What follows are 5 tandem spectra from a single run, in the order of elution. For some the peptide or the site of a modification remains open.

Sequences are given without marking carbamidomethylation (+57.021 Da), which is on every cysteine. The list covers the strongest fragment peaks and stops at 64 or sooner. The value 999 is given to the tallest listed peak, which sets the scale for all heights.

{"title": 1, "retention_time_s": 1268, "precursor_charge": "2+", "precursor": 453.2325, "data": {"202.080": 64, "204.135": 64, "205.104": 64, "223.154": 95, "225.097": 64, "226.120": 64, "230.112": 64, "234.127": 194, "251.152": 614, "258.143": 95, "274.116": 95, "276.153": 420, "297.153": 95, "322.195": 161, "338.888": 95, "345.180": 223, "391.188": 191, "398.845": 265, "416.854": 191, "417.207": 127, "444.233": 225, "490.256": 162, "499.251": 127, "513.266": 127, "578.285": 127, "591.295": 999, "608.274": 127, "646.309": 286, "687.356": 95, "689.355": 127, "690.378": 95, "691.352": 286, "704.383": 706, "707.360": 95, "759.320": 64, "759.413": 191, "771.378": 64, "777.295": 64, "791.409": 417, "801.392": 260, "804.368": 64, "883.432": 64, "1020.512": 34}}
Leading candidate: NSLTVDEK (prob. 0.98)
Elemental formula: C37H64N10O16
Monoisotopic mass: 904.4502 Da
Cleavages seen: 6 of 7
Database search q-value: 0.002
Order not fixed by the main ion series: E7-K8
Assigned peaks: b2 = 202.08; y2-H2O = 258.14; y2 = 276.15; b3-H2O = 297.15; y3 = 391.19; precursor-H2O++ = 444.23; y4 = 490.26; y5 = 591.30; y6-NH3 = 687.36; y6 = 704.38; y7 = 791.41

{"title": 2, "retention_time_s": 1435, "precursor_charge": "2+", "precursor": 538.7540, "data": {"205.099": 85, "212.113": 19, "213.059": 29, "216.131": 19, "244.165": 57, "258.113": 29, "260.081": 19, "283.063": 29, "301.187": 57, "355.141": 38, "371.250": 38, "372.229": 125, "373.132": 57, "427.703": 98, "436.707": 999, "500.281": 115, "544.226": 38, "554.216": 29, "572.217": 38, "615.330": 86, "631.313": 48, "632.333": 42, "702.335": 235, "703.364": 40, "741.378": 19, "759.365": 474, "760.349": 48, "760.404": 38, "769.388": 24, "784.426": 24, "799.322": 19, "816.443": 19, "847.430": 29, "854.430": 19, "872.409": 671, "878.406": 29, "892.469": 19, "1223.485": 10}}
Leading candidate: GFPGSDGASGPK (prob. 0.65)
Assigned peaks: b2 = 205.10; y2 = 244.17; y3 = 301.19; y10-H2O++ = 427.70; y10++ = 436.71; y7 = 631.31; y10 = 872.41

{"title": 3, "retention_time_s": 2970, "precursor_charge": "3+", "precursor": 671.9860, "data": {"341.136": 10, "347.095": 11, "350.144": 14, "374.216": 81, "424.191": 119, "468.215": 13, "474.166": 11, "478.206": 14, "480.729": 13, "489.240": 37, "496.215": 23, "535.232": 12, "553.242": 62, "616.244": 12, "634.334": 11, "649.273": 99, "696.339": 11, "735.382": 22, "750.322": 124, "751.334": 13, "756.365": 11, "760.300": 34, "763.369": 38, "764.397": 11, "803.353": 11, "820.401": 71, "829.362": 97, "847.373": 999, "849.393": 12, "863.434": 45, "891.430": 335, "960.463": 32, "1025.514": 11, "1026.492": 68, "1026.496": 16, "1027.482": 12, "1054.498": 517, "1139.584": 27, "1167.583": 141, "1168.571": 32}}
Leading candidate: unassigned

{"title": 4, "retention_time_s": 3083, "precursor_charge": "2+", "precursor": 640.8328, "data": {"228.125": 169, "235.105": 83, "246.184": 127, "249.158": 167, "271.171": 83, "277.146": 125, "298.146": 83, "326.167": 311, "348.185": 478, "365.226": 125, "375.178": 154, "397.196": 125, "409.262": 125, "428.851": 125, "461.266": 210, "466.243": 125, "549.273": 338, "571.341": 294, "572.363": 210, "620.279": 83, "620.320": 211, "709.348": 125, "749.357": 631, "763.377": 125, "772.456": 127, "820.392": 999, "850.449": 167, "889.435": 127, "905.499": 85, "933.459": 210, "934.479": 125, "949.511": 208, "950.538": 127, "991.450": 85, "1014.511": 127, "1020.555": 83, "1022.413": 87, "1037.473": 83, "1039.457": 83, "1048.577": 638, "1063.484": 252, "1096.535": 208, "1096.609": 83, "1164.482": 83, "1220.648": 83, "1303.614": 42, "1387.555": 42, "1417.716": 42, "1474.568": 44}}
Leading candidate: ALYLAEAPGGYR (prob. 0.95)
Elemental formula: C59H89N15O17
Monoisotopic mass: 1279.6561 Da
Cleavages seen: 6 of 11
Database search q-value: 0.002
Species: Oncorhynchus mykiss
Order not fixed by the main ion series: A1-L2, P8-R12
Assigned peaks: b3 = 348.19; y7++ = 375.18; b4 = 461.27; y5 = 549.27; y6 = 620.32; y7 = 749.36; y8 = 820.39; y9 = 933.46; y10 = 1096.54

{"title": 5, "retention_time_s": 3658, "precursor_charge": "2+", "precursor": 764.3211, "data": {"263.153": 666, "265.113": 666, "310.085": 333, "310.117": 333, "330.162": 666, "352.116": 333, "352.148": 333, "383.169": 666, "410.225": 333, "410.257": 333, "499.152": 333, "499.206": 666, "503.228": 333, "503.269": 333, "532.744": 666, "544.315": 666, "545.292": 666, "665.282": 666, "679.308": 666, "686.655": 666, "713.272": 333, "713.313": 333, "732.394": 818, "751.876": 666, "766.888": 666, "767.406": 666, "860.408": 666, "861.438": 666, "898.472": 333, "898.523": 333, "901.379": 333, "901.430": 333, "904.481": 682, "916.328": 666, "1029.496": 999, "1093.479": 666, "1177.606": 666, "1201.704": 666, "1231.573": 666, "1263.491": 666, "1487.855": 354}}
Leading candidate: no peptide assigned

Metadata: Species of origin: Oncorhynchus mykiss. Sample conditions: material: posterior intestinal mucosa; treatment: Yersinia ruckeri biotype 1 (CSF007-82) bath exposure; time: 3 days post exposure; extract: FASP tryptic digest. Protease for the digest: trypsin. What were the spectra measured on? TripleTOF 5600.